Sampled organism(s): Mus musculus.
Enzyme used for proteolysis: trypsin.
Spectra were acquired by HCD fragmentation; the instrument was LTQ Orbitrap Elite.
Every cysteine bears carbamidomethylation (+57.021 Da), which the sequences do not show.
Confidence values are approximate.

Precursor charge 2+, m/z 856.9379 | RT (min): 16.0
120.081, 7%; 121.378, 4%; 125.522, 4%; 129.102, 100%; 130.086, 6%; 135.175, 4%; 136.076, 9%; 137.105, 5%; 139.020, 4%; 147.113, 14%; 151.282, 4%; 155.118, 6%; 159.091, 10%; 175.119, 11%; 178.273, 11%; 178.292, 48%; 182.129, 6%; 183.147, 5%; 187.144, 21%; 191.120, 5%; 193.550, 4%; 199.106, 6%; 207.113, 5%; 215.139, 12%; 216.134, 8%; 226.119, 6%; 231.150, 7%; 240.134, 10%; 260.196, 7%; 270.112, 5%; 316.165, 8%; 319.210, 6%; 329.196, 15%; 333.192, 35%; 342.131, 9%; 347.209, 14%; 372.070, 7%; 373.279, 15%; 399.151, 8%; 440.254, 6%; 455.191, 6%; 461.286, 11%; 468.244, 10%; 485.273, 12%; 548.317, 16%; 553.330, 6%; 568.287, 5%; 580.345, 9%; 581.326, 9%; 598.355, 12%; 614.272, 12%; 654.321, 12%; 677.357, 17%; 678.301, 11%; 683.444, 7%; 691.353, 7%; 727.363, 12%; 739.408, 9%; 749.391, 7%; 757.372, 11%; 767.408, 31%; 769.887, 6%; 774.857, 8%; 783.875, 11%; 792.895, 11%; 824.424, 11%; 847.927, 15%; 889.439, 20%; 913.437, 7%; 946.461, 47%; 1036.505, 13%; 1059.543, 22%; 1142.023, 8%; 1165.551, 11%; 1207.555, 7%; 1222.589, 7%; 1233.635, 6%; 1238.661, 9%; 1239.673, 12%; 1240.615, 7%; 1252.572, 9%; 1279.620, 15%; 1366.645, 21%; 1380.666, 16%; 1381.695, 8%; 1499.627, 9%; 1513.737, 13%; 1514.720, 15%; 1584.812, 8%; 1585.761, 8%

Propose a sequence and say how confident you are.
KAFSGYLGPDESKWK - almost certain, 99%

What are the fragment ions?
147.113	y1
333.192	y2
461.286	y3
548.317	y4
677.357	y5
889.439	y7
946.461	y8
1059.543	y9
1222.589	y10
1279.620	y11
1366.645	y12
1513.737	y13
757.372	y13(2+)
792.895	y14(2+)
347.209	b3
654.321	b6
767.408	b7
824.424	b8
1036.505	b10
1165.551	b11
1252.572	b12
1380.666	b13
783.875	b14(2+)
129.102	y1-H2O
130.086	y1-NH3
316.165	y2-NH3
182.129	b2-H2O
329.196	b3-H2O
749.391	b7-H2O
319.210	a3
739.408	a7
847.927	precursor-H2O(2+)
216.134	internal SK
342.131	internal PDE
399.151	internal GPDE
455.191	internal FSGY
120.081	imm F
136.076	imm Y
159.091	imm W

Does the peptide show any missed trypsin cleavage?
2, on the C-terminal side of K1 and K13.

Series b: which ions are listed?
b3, b6, b7, b8, b10, b11, b12, b13 and b14.

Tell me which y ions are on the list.
y1, y2, y3, y4, y5, y7, y8, y9, y10, y11, y12, y13 and y14.

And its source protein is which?
S-formylglutathione hydrolase (Esd, Q9R0P3), residues 186 to 200.